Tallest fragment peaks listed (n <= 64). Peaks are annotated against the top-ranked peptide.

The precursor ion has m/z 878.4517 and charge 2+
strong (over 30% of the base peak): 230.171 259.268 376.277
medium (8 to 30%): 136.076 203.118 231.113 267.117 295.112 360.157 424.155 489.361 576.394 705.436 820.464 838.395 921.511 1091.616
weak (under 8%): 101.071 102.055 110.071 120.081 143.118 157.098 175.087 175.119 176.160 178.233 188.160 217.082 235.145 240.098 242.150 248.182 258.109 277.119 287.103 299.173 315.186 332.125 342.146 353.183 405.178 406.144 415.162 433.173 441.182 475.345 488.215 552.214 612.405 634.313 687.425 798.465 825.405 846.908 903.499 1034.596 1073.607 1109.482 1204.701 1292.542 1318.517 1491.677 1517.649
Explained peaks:
  376.277 y1
  230.171 whole tag
  1091.616 y8
  921.511 y6
  424.155 b3
  267.117 a2
  295.112 b2
  705.436 y4
  576.394 y3
  360.157 b3-CH4SO
  820.464 y5
  231.113 b2-CH4SO
  489.361 y2
  1204.701 y9
  120.081 F immonium
  1034.596 y7
  240.098 internal EQ-H2O
  687.425 y4-H2O
  258.109 internal EQ
  552.214 b4
  488.215 b4-CH4SO
  405.178 internal FEQ
  1073.607 y8-H2O
  277.119 internal FE
  406.144 b3-H2O
  242.150 internal QL
  217.082 internal TD
  903.499 y6-H2O
  102.055 E immonium
  101.071 Q immonium
  299.173 internal QLG
ID: M(ox)FEQLGITDESLK(tmt)
Estimated probability: 99%
Lower-ranked matches: none close
Formula: C74[13C]4H127N16[15N]O26S
Calculated monoisotopic mass: 1754.8963 Da
Precursor error: -4.3 ppm
Backbone bonds with an ion: 11 of 12
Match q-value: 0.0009
Source protein: Methionine--tRNA ligase (metG, P37465)
Species: Bacillus subtilis

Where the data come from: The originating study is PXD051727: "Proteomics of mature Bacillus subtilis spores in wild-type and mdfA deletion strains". The sample under study is from Bacillus subtilis PY79. Conditions of this sample: strain: PY79; material: mature spores; extract: high pH reversed-phase peptide fraction; fraction: 1. Cleaved with trypsin. Measurements were performed with Orbitrap Fusion as the instrument.